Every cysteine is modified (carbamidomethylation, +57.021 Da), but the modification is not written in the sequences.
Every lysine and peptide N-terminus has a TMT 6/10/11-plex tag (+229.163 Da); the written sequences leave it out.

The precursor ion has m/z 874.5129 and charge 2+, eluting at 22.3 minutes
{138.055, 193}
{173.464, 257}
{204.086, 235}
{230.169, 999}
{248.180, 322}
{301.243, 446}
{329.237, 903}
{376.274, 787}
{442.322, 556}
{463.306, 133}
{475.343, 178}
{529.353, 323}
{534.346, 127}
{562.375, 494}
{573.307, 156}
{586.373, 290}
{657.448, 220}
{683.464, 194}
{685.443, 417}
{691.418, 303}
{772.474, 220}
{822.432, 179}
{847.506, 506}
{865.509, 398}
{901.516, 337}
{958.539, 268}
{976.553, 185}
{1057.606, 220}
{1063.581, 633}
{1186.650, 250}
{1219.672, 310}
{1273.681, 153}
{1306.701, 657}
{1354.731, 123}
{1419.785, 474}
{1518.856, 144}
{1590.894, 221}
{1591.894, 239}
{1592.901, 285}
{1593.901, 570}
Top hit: VISGVSEGVESVK
Match confidence: firm
Formula: C71[13C]8H136N16[15N]2O25 | Mass error: -1.2 ppm | Cleavages seen: 12 of 12 | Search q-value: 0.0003 | Taxon: Chaetomium thermophilum | Precursor neutral mass: 1747.011 Da
Fragment assignments: 376.274 (y(1)), 475.343 (y(2)), 562.375 (y(3)), 691.418 (y(4)), 847.506 (y(6)), 976.553 (y(7)), 1063.581 (y(8)), 1219.672 (y(10)), 1306.701 (y(11)), 1419.785 (y(12)), 329.237 (b(1)), 442.322 (b(2)), 529.353 (b(3)), 586.373 (b(4)), 685.443 (b(5)), 772.474 (b(6)), 901.516 (b(7)), 958.539 (b(8)), 1057.606 (b(9)), 1186.650 (b(10)), 1273.681 (b(11)), 1354.731 (b(12)-H2O), 301.243 (a(1)), 657.448 (a(5)), 865.509 (precursor-H2O^2), 230.169 (intact tag)

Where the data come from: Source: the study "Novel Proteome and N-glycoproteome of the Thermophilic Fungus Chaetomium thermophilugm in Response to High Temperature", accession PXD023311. Sampled organism(s): Thermochaetoides thermophila. Experimental condition: strain: CGMCC 3.17990; material: mycelium; medium: CCM medium; time: 3 days growth; temperature: 30, 50 and 55 °C mixed in one TMT set; fraction: 17. Proteins were digested with trypsin. These are HCD spectra acquired on Q Exactive Plus.